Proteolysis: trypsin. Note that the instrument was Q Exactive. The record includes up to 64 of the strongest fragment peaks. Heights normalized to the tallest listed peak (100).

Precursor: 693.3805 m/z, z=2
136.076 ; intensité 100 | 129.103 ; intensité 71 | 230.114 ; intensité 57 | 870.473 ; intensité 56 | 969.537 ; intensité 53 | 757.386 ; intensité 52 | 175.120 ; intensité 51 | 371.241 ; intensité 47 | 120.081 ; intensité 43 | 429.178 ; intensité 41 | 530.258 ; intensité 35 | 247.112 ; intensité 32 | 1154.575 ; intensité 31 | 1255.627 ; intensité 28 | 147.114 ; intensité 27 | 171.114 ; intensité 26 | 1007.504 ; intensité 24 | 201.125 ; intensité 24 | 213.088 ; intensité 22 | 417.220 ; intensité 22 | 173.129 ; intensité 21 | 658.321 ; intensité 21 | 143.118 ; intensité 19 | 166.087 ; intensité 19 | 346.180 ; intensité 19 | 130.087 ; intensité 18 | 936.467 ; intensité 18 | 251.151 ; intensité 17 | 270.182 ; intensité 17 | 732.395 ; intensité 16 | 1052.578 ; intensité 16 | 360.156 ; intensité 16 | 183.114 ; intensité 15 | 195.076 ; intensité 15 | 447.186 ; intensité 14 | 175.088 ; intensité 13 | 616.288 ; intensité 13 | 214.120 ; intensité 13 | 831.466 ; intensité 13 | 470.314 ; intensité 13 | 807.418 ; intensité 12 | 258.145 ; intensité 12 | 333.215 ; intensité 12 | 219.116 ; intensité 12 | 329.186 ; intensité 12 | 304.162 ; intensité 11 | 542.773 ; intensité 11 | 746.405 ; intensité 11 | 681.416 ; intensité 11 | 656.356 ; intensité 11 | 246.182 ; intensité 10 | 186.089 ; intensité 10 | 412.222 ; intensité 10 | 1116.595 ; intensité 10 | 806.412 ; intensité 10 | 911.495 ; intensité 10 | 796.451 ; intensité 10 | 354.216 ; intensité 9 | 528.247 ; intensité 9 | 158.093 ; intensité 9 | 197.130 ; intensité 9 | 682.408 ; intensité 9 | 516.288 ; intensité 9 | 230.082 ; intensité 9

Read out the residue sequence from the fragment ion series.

Charge 2+ and m/z 693.3805 put the neutral mass of the precursor at 1384.746 Da.

y series, C-terminal end first, starting from the mass of water plus a proton (19.018):
y1 175.120: +156.102 = R
y2 304.162: +129.042 = E
y4 530.258: +226.096 = a gap (could be E + P, in either order)
y5 658.321: +128.063 = Q
y6 757.386: +99.065 = V
y7 870.473: +113.087 = L/I
y8 969.537: +99.064 = V
What remains between the final y ion and the whole peptide (MH+)? 416.22 = a gap, left open

b ladder, starting at 1.007 for a proton, read from the N-terminus:
b2 171.114: +170.107 = a gap (could be A + V, or G + L/I, in either order)
b3 270.182: +99.068 = V
b4 417.220: +147.038 = M(+15.99)
b5 516.288: +99.068 = V

Together the steps give <gap 170.107>VM(ox)VLVQ<gap 226.096>ER, with each open stretch written as its mass. L stands for leucine or isoleucine, which have the same mass.

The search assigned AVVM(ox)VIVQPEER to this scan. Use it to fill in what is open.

170.107: AV, 170.106 by calculation
226.096: PE, 226.095 by calculation
Its calculated mass is 1384.738 Da, and the precursor gives 1384.746.

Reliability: 99%
Fragment annotation: a2 = 143.118 | y1-NH3 = 158.093 | b2 = 171.114 | y1 = 175.120 | b3 = 270.182 | y2 = 304.162 | VVM(ox) internal = 346.180 | b4 = 417.220 | b5 = 516.288 | y4 = 530.258 | y5 = 658.321 | y6 = 757.386 | y7 = 870.473 | y8 = 969.537 | y9-CH4SO = 1052.578 | y9 = 1116.595